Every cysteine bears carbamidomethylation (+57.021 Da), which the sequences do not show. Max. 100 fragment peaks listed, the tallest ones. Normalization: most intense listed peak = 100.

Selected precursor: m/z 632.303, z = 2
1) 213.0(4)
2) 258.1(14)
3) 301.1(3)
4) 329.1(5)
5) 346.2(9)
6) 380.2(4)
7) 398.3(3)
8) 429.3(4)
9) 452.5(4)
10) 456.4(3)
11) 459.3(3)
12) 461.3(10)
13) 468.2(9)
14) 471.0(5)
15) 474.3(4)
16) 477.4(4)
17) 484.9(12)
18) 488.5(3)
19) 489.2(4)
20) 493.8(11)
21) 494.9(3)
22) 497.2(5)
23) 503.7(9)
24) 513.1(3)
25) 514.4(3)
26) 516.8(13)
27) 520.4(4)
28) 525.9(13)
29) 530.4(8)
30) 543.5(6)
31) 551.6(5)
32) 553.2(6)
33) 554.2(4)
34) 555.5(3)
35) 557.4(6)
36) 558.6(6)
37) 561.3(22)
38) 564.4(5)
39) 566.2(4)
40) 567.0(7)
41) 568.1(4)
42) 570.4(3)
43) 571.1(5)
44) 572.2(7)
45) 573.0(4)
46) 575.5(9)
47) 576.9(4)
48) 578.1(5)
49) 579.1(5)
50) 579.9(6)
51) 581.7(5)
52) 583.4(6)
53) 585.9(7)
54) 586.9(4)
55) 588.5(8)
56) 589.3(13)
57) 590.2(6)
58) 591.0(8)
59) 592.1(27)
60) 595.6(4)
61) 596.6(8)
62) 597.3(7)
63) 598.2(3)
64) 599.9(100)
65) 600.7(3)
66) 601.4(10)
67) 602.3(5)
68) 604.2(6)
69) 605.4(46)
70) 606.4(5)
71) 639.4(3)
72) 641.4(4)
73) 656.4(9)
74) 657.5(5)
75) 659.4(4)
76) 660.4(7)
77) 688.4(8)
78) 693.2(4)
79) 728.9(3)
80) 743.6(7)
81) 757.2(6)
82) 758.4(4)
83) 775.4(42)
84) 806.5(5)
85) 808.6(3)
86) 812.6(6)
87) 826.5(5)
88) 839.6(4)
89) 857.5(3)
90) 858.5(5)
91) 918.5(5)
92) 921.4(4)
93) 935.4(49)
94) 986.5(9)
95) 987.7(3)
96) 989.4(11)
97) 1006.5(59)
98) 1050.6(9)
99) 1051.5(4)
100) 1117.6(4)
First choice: TGVACSVS[Formyl]QAQK
How sure: 0.55
Other candidates: TGVACS[Formyl]VSQAQK, 0.30
Matched peaks (best match):
mz,ion
258.1,b3
301.1,a4
346.2,y3
461.3,a5
468.2,y8++
474.3,y4
489.2,b5
503.7,y9++
572.2,y5-NH3
589.3,y5
590.2,y5 isotope
688.4,y6
775.4,y7
935.4,y8
989.4,b10
1006.5,y9
1117.6,b11

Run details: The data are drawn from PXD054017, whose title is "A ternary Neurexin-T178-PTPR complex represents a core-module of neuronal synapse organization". Species in the dataset: Mus musculus and Rattus norvegicus. Conditions of this sample: material: brain membrane fraction; treatment: affinity purification with anti-GBRG2; method: Orbitrap Elite, CID top10. Proteolysis: trypsin. Dissociation method: CID. Fragment masses are of low resolution, good to about 0.5 m/z.